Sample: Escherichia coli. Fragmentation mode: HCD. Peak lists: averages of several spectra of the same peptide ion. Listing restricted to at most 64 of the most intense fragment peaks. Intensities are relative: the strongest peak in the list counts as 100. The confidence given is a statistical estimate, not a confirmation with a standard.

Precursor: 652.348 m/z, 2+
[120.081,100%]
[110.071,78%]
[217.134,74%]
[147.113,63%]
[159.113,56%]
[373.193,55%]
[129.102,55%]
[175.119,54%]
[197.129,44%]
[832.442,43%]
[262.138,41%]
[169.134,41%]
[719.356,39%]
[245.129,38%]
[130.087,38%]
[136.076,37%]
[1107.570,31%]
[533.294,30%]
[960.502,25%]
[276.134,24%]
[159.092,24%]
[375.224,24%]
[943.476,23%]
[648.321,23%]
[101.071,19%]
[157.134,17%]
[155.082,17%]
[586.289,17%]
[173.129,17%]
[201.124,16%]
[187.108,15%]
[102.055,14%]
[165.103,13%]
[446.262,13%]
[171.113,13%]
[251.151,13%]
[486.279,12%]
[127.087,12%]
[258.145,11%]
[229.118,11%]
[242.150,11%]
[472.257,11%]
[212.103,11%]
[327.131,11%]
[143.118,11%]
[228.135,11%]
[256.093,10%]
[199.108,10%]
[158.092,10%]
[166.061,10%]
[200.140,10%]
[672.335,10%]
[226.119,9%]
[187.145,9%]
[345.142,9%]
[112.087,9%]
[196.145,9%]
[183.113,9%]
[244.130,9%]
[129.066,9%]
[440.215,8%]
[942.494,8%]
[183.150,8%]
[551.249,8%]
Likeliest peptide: VPFQLADSALDK
Chance of being right: 0.99
Modified residues: none; Monoisotopic mass: 1302.6820 Da; Cleavages seen: 10 of 11; Protein's organism: Escherichia coli; Order not fixed by the main ion series: V1-P2
Fragment matches:
[120.081,100%] "F immonium"
[110.071,78%] "n/a"
[217.134,74%] "n/a"
[147.113,63%] "y1"
[159.113,56%] "n/a"
[373.193,55%] "int PFQ"
[129.102,55%] "y1-H2O"
[175.119,54%] "n/a"
[197.129,44%] "b2"
[832.442,43%] "y8"
[262.138,41%] "y2"
[169.134,41%] "a2"
[719.356,39%] "y7"
[245.129,38%] "n/a"
[130.087,38%] "y1-NH3"
[136.076,37%] "n/a"
[1107.570,31%] "y10"
[533.294,30%] "y5"
[960.502,25%] "y9"
[276.134,24%] "n/a"
[159.092,24%] "n/a"
[375.224,24%] "y3"
[943.476,23%] "y9-NH3"
[648.321,23%] "y6"
[101.071,19%] "Q immonium"
[157.134,17%] "n/a"
[155.082,17%] "n/a"
[586.289,17%] "n/a"
[173.129,17%] "n/a"
[201.124,16%] "n/a"
[187.108,15%] "n/a"
[102.055,14%] "n/a"
[165.103,13%] "n/a"
[446.262,13%] "y4"
[171.113,13%] "n/a"
[251.151,13%] "n/a"
[486.279,12%] "int PFQL"
[127.087,12%] "n/a"
[258.145,11%] "n/a"
[229.118,11%] "n/a"
[242.150,11%] "n/a"
[472.257,11%] "b4"
[212.103,11%] "n/a"
[327.131,11%] "n/a"
[143.118,11%] "n/a"
[228.135,11%] "n/a"
[256.093,10%] "n/a"
[199.108,10%] "n/a"
[158.092,10%] "n/a"
[166.061,10%] "n/a"
[200.140,10%] "n/a"
[672.335,10%] "int PFQLAD"
[226.119,9%] "n/a"
[187.145,9%] "n/a"
[345.142,9%] "int ADSA"
[112.087,9%] "n/a"
[196.145,9%] "n/a"
[183.113,9%] "n/a"
[244.130,9%] "y2-H2O"
[129.066,9%] "n/a"
[440.215,8%] "n/a"
[942.494,8%] "y9-H2O"
[183.150,8%] "n/a"
[551.249,8%] "n/a"